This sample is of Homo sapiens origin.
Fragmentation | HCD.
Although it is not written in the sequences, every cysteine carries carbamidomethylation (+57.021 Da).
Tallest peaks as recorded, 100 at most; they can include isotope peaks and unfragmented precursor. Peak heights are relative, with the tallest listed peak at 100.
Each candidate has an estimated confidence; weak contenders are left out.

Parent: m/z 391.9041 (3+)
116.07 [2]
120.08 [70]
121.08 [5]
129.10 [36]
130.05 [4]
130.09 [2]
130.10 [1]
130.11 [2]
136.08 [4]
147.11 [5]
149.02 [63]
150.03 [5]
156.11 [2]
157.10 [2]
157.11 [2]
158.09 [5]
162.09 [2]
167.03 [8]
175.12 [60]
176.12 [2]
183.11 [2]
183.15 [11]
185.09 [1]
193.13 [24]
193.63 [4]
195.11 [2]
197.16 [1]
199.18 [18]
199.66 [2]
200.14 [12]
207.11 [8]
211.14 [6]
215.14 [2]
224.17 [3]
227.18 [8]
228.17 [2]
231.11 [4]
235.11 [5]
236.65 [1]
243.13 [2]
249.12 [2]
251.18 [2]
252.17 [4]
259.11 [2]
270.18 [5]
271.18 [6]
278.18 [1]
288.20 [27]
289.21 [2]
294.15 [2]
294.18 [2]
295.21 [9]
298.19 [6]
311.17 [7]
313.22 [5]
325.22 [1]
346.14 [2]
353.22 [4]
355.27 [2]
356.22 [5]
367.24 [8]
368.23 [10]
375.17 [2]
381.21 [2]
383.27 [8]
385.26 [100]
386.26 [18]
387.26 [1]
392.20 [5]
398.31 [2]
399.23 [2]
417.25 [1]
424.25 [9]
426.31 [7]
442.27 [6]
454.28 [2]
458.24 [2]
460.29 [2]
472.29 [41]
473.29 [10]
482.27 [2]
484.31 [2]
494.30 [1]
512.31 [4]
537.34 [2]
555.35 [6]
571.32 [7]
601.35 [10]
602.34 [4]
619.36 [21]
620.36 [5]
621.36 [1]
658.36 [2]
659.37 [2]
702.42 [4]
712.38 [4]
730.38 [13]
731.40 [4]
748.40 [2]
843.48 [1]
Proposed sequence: AKLIEFSPLR
Posterior probability: 0.99
Lower-ranked matches: nothing close
Molecular formula: C55H92N14O14 | Protein's organism: Homo sapiens | Precursor neutral mass: 1172.690 Da
Assigned peaks:
| m/z | ion |
|---|---|
| 120.08 | imm. F |
| 121.08 | imm. F 13C |
| 157.10 | internal-SP-CO |
| 157.11 | y1-H2O |
| 158.09 | y1-NH3 |
| 175.12 | y1 |
| 176.12 | y1 13C |
| 183.11 | b2-NH3 |
| 183.15 | internal-PL-CO |
| 185.09 | internal-SP |
| 193.13 | y3^2 |
| 193.63 | y3^2 13C |
| 199.18 | internal-LI-CO |
| 200.14 | b2 |
| 207.11 | internal-FS-CO |
| 211.14 | internal-PL |
| 215.14 | internal-IE-CO |
| 227.18 | internal-LI |
| 235.11 | internal-FS |
| 236.65 | y4^2 |
| 243.13 | internal-IE |
| 271.18 | y2-NH3 |
| 278.18 | b5^2 |
| 288.20 | y2 |
| 289.21 | y2 13C |
| 295.21 | b3-H2O |
| 313.22 | b3 |
| 355.27 | internal-KLI |
| 356.22 | internal-LIE |
| 367.24 | y3-H2O |
| 368.23 | y3-NH3 |
| 385.26 | y3 |
| 386.26 | y3 13C |
| 387.26 | y3 13C2 |
| 398.31 | a4 |
| 426.31 | b4 |
| 454.28 | y4-H2O |
| 472.29 | y4 |
| 473.29 | y4 13C |
| 484.31 | internal-KLIE |
| 537.34 | b5-H2O |
| 555.35 | b5 |
| 601.35 | y5-H2O |
| 619.36 | y5 |
| 620.36 | y5 13C |
| 702.42 | b6 |
| 730.38 | y6-H2O |
| 748.40 | y6 |
| 843.48 | y7-H2O |